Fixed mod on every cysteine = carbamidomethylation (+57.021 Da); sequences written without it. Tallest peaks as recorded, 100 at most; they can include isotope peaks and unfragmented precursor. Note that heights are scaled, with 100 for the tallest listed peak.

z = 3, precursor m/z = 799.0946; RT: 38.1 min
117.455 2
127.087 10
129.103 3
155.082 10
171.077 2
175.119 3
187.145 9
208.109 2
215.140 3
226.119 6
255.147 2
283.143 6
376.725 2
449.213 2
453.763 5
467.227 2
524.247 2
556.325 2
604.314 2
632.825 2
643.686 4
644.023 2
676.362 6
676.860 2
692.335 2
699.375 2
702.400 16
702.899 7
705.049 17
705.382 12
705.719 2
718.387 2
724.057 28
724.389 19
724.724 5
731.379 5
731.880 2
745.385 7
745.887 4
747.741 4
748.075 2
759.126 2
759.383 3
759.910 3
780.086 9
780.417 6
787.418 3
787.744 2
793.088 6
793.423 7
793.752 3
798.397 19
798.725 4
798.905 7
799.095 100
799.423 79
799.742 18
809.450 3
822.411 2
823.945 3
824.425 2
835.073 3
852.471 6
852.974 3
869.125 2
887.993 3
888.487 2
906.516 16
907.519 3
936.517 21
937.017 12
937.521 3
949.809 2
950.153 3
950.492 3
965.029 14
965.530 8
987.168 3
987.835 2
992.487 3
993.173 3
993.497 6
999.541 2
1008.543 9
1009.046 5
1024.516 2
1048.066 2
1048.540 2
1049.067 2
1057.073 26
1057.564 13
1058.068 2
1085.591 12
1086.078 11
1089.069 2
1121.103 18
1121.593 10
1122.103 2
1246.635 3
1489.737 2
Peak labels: 127.087 a(2), 155.082 b(2), 175.119 y(1), 208.109 b(3)-H2O, 226.119 b(3), 255.147 a(4), 283.143 b(4), 376.725 y(8)^2, 449.213 b(6)-H2O, 453.763 y(10)^2, 467.227 b(6), 524.247 b(7), 556.325 y(6), 692.335 b(9), 702.400 y(15)^2, 702.899 y(15)^2 iso1, 724.057 y(24)^3, 724.389 y(24)^3 iso1, 724.724 y(24)^3 iso2, 745.385 b(17)^2, 745.887 b(17)^2 iso1, 747.741 y(25)^3, 748.075 y(25)^3 iso1, 759.910 y(16)^2, 780.086 y(26)^3, 780.417 y(26)^3 iso1, 793.088 parent-H2O^3, 793.423 parent-H2O^3 iso1, 793.752 parent-H2O^3 iso2, 799.095 parent^3, 799.423 parent^3 iso1, 809.450 y(9), 822.411 b(19)^2, 823.945 y(17)^2, 852.471 y(18)^2, 852.974 y(18)^2 iso1, 887.993 y(19)^2, 888.487 y(19)^2 iso1, 906.516 y(10), 907.519 y(10) iso1, 936.517 y(20)^2, 937.017 y(20)^2 iso1, 937.521 y(20)^2 iso2, 965.029 y(21)^2, 965.530 y(21)^2 iso1, 992.487 b(12), 999.541 y(22)-H2O^2, 1008.543 y(22)^2, 1009.046 y(22)^2 iso1, 1024.516 b(24)-NH3^2, 1048.066 y(23)-H2O^2, 1048.540 y(23)-NH3^2, 1057.073 y(23)^2, 1085.591 y(24)^2, 1121.103 y(25)^2, 1489.737 b(17)
Proposed peptide: GPAGPSGPAGKDGRNGLPGPVGPAGVR
Est. probability: 99%
Not ruled out: none in contention
Modifications: none | Monoisotopic mass: 2394.2516 Da

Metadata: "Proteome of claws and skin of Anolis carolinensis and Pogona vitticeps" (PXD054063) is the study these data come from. The study covers Anolis carolinensis and Pogona vitticeps. The sample: material: back skin. Cleaved with trypsin. Instrument: Orbitrap Exploris 480; fragmentation: HCD.